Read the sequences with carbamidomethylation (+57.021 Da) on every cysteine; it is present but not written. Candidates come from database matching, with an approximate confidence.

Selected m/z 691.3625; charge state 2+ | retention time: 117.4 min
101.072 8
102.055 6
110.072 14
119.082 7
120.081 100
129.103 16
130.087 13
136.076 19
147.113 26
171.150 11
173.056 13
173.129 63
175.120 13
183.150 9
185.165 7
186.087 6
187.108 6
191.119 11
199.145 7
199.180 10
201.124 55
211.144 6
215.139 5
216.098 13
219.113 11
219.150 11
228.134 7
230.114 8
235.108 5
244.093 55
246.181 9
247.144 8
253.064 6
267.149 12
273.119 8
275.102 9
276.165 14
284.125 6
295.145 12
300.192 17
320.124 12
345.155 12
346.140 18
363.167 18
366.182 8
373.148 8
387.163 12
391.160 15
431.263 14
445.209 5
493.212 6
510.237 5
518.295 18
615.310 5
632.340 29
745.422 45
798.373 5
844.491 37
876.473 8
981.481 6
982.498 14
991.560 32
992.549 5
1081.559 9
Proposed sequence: GDAFFVINSGQVK
How sure: very strong
Modified residues: none
Theoretical neutral mass: 1380.7038 Da
Error: +4.8 ppm
Protein: cGMP-dependent protein kinase egl-4 (egl-4, O76360)
Species: Caenorhabditis elegans
Peak identities:
101.072 8 imm Q
102.055 6 ?
110.072 14 ?
119.082 7 ?
120.081 100 imm F
129.103 16 y1-H2O
130.087 13 y1-NH3
136.076 19 ?
147.113 26 y1
171.150 11 ?
173.056 13 b2
173.129 63 ?
175.120 13 ?
183.150 9 ?
185.165 7 ?
186.087 6 int. GQ
187.108 6 ?
191.119 11 int. AF-CO
199.145 7 ?
199.180 10 ?
201.124 55 ?
211.144 6 ?
215.139 5 ?
216.098 13 a3
219.113 11 int. AF
219.150 11 int. FV-CO
228.134 7 int. IN
230.114 8 ?
235.108 5 ?
244.093 55 b3
246.181 9 y2
247.144 8 int. FV
253.064 6 ?
267.149 12 int. FF-CO
273.119 8 int. SGQ
275.102 9 ?
276.165 14 ?
284.125 6 ?
295.145 12 int. FF
300.192 17 ?
320.124 12 ?
345.155 12 ?
346.140 18 ?
363.167 18 a4
366.182 8 int. AFF
373.148 8 b4-H2O
387.163 12 int. NSGQ
391.160 15 b4
431.263 14 y4
445.209 5 ?
493.212 6 ?
510.237 5 ?
518.295 18 y5
615.310 5 y6-NH3
632.340 29 y6
745.422 45 y7
798.373 5 ?
844.491 37 y8
876.473 8 ?
981.481 6 ?
982.498 14 ?
991.560 32 y9
992.549 5 ?
1081.559 9 ?

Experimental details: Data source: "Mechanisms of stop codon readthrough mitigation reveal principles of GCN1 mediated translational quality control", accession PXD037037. Species in the dataset: Caenorhabditis elegans and Homo sapiens. The proteins had been digested by trypsin. Recorded with HCD fragmentation (instrument: Q Exactive HF).